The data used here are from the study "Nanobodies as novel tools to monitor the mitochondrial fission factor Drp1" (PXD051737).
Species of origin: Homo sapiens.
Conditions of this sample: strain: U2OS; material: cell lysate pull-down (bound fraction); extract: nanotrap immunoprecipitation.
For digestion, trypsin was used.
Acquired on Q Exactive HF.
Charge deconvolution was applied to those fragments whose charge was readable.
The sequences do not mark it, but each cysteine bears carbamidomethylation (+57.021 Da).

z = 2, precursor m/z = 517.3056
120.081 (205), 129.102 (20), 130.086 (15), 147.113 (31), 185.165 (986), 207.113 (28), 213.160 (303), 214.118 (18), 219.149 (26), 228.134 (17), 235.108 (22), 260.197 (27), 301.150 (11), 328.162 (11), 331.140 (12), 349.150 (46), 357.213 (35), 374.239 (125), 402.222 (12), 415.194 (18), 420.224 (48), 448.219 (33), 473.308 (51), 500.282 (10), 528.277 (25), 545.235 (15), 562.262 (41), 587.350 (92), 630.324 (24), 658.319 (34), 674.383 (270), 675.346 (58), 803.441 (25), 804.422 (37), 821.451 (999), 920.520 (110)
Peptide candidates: {"LVFSNVNLK": "high"}
PTMs: none
Chemical formula: C48H80N12O13
Calculated monoisotopic mass: 1032.5968 Da
Mass error: -0.1 ppm
Explained intensity: 93%
Cleavages seen: 8 of 8
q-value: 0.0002
Ion assignments:
120.081 imm(F)
129.102 y1-18
130.086 y1-17
147.113 y1
185.165 a2
207.113 internal FS-28
213.160 b2
214.118 internal NV
228.134 internal NL
235.108 internal FS
260.197 y2
301.150 internal SNV
328.162 internal NVN
331.140 internal FSN-18
349.150 internal FSN
357.213 y3-17
374.239 y3
402.222 y7-18^2
415.194 internal SNVN
448.219 internal VFSN
473.308 y4
587.350 y5
674.383 y6
803.441 y7-18
804.422 y7-17
821.451 y7
920.520 y8